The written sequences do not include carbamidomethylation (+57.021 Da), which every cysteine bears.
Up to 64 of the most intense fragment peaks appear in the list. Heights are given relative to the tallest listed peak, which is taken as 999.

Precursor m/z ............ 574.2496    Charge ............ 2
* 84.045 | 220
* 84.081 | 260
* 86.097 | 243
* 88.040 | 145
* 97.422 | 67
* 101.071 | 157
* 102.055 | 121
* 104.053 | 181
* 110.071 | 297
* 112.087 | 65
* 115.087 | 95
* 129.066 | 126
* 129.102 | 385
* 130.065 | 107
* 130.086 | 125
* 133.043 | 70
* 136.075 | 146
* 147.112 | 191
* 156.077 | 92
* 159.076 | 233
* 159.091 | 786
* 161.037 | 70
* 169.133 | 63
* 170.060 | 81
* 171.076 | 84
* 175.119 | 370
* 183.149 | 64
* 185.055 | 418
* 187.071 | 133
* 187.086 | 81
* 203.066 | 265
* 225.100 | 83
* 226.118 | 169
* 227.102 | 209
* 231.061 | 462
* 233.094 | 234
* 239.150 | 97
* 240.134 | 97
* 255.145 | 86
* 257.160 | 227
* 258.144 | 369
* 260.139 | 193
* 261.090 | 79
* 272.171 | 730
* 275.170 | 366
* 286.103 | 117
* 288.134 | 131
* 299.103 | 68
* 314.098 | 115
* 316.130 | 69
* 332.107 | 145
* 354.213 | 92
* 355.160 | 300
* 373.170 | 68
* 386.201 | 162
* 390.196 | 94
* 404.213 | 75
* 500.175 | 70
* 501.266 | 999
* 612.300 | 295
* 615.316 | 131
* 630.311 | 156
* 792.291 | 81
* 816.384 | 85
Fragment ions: 147.112 -> y1 +K, 275.170 -> y2 +Q, 404.213 -> y3 +E, 501.266 -> y4 +P, 630.311 -> y5 +E, 816.384 -> y6 +W, 231.061 -> b2 +DD, 332.107 -> b3 +T, 129.102 -> y1-H2O, 130.086 -> y1-NH3, 257.160 -> y2-H2O, 258.144 -> y2-NH3, 386.201 -> y3-H2O, 612.300 -> y5-H2O, 314.098 -> b3-H2O, 500.175 -> b4-H2O, 88.040 -> a1, 203.066 -> a2, 355.160 -> internal PEQ, 84.045 -> imm. E-H2O, 84.081 -> imm. K-NH3, 101.071 -> imm. Q, 102.055 -> imm. E, 159.091 -> imm. W
Best match: DDTWEPEQK
Confidence in the match: 0.99
Modifications: none | Formula: C49H70N12O20 | Mass error: +1.5 ppm | Explained intensity: 52% | Cleavages seen: 7 of 8 | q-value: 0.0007 | From protein: Pro-epidermal growth factor (EGF, P01133) | Position in protein: 308-316 | Observed mass: 1146.485 Da | Termini: one end was not made by the enzyme | Stretches of unproven order: none

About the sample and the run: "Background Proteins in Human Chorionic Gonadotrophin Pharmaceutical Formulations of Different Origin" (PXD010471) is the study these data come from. Species of origin: Homo sapiens. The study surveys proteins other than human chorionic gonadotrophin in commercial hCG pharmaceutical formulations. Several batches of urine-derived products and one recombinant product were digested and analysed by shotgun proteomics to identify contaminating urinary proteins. Cleaved with trypsin. The peptide ions were fragmented by HCD; the mass spectrometer was Q Exactive.